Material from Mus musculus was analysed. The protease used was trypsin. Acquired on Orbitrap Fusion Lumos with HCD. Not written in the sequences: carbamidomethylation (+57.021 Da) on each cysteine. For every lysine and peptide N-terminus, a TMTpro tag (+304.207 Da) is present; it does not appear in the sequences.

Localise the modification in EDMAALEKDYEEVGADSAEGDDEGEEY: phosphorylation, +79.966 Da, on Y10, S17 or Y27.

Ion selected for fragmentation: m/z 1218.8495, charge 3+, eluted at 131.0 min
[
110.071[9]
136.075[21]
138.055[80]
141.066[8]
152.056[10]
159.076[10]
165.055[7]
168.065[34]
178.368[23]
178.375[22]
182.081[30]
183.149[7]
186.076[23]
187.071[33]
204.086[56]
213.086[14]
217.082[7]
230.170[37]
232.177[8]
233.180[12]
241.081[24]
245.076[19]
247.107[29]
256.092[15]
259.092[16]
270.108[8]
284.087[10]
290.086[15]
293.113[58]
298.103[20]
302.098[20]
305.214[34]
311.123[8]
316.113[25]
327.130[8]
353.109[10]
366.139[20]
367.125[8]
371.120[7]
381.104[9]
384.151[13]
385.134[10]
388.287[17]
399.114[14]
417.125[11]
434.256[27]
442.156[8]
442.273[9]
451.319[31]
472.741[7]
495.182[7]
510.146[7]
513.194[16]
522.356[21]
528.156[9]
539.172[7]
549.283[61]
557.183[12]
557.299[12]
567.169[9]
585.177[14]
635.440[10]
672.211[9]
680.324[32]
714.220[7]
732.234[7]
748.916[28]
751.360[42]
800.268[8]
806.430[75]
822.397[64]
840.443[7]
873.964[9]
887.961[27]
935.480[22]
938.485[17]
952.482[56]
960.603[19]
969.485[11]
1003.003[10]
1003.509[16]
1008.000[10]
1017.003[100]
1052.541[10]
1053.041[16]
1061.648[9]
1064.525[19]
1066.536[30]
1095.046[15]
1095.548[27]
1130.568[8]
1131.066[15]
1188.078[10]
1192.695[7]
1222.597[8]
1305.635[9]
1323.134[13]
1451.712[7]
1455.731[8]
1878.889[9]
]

S17 is the site: EDMAALEKDYEEVGADS(ph)AEGDDEGEEY. On the basis of b11 2+ at 952.482, b12 2+ at 1017.003 and b13 2+ at 1066.536, the site that fits is S17, not Y10. Placement on S17 fits y1 at 182.081 and y2 at 311.123; placement on Y27 does not.

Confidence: firm, 99%
Peak identities:
136.075: imm(Y)
182.081: y1
284.087: internal-EGD-H2O
293.113: y2-H2O
298.103: internal-EGE-H2O
302.098: internal-EGD
305.214: whole tag
311.123: y2
316.113: internal-EGE
417.125: internal-EGDD
434.256: b1
549.283: b2
680.324: b3
748.916: b8 2+
751.360: b4
806.430: b9 2+
822.397: b5
840.443: internal-EKDY
887.961: b10 2+
935.480: b6
952.482: b11 2+
1008.000: b12-H2O 2+
1017.003: b12 2+
1064.525: b7
1066.536: b13 2+
1095.046: b14 2+
1095.548: b14 2+ iso1
1130.568: b15 2+
1131.066: b15 2+ iso1
1188.078: b16 2+
1222.597: b17-H3PO4 2+